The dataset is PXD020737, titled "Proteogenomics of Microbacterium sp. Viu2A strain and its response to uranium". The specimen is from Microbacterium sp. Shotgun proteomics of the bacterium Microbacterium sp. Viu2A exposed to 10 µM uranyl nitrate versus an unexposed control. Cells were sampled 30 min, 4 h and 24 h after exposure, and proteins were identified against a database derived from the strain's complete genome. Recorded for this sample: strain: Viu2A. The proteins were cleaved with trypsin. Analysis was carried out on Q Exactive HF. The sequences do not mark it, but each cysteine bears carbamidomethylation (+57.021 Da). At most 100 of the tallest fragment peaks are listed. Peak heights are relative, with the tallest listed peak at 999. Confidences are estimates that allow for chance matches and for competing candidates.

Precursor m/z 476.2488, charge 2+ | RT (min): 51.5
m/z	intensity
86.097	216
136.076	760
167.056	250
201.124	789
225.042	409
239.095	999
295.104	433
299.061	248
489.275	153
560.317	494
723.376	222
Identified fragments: 489.275 is y4, 560.317 is y5, 723.376 is y6, 201.124 is a2, 86.097 is immonium L/I, 136.076 is immonium Y
Leading candidate: DLYALNSR
Est. probability: 0.90
Modified residues: none
Calculated mass: 950.4821 Da
Error: +0.9 ppm
Matched intensity: 53%
Cleavages seen: 3 of 7
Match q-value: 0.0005